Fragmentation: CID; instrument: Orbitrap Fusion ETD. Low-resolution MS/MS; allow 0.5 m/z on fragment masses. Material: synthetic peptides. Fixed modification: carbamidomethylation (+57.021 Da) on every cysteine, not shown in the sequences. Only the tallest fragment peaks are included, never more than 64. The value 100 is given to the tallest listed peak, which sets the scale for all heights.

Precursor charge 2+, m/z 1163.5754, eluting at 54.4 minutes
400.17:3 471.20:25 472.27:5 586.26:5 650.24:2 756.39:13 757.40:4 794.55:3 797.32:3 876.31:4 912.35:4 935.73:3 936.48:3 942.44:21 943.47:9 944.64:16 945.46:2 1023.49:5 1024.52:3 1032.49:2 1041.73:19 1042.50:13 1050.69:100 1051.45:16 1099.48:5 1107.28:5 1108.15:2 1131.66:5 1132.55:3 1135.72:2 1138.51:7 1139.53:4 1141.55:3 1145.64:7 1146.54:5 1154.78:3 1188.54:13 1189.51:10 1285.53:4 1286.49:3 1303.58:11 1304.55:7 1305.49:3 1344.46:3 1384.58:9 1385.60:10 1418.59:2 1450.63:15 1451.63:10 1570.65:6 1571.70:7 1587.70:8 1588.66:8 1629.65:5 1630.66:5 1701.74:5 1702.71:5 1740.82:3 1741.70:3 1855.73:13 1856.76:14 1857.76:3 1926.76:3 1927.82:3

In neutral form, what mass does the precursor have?
Applying (m/z − 1.00728) × 2 yields 2325.136 Da.

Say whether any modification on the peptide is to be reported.
No, there is none to report.

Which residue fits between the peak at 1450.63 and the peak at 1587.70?
The gap equals 137.07 and corresponds to histidine (H), which has a residue mass of 137.06.

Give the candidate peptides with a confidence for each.
#1 LLPDWNHFDFVWGLDAPQR 0.99

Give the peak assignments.
m/z 400.17: y3+
m/z 471.20: y4+
m/z 586.26: y5+
m/z 756.39: y7+
m/z 942.44: y8+
m/z 1188.54: y10+
m/z 1303.58: y11+
m/z 1450.63: y12+
m/z 1587.70: y13+
m/z 794.55: y13++
m/z 1701.74: y14+
m/z 944.64: y15++
m/z 1050.69: y17++
m/z 876.31: b7+
m/z 1138.51: b9+
m/z 1384.58: b11+
m/z 1740.82: b14+
m/z 1855.73: b15+
m/z 1926.76: b16+
m/z 472.27: y4+ 13C
m/z 757.40: y7+ 13C
m/z 943.47: y8+ 13C
m/z 1139.53: b9+ 13C
m/z 1189.51: y10+ 13C
m/z 1304.55: y11+ 13C
m/z 1385.60: b11+ 13C
m/z 1451.63: y12+ 13C
m/z 1588.66: y13+ 13C
m/z 1702.71: y14+ 13C
m/z 1741.70: b14+ 13C
m/z 1856.76: b15+ 13C
m/z 1927.82: b16+ 13C

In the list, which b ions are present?
b7, b9, b11, b14, b15 and b16.